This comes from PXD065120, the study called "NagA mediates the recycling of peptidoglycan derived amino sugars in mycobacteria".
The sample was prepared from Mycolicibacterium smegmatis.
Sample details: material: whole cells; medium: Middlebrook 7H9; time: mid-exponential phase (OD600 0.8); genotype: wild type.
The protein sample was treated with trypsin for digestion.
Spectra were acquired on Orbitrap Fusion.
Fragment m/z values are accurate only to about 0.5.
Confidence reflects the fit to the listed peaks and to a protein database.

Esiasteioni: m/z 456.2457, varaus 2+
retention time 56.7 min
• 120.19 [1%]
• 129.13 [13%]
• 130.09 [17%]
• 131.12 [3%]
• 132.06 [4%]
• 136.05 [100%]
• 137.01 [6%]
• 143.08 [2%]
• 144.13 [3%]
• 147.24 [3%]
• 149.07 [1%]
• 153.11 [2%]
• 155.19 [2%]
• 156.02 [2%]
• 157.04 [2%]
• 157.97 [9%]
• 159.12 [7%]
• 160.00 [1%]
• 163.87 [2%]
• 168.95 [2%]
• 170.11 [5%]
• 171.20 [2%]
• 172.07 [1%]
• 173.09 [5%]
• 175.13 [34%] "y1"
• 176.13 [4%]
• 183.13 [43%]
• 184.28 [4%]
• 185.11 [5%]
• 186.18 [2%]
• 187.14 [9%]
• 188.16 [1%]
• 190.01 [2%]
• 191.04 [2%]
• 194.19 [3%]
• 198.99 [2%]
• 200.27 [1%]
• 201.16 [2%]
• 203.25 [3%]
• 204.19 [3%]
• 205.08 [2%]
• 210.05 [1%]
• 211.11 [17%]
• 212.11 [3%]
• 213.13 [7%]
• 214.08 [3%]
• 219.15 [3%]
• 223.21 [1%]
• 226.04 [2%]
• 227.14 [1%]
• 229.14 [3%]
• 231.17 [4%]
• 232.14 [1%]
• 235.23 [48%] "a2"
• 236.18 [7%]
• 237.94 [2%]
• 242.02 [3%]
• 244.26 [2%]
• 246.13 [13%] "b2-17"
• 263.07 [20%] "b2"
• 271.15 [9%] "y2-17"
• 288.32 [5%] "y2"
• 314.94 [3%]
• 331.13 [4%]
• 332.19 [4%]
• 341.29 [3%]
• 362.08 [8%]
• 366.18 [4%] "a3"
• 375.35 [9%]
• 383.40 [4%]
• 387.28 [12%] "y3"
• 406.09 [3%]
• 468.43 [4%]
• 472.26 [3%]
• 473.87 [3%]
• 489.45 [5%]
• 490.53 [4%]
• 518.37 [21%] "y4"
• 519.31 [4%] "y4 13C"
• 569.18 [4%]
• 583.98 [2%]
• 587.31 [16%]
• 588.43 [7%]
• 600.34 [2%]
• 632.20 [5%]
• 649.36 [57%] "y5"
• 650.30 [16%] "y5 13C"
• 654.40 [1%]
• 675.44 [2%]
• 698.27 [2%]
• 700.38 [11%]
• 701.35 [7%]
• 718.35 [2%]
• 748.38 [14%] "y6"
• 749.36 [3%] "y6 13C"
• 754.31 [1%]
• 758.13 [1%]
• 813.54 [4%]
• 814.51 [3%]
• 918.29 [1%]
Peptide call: YVMMVLR (0.99)
Modifications: none | Formula: C41H70N10O9S2 | Theoretical neutral mass: 910.4769 Da | Mass error: -0.0 ppm | Backbone bonds with an ion: 6 of 6 | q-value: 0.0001 | Protein match: Decaprenylphosphoryl-2-keto-beta-D-erythro-pentose reductase (dprE2, A0R610) | Organism: Mycolicibacterium smegmatis | Neutral mass: 910.477 Da | Stretches of unproven order: none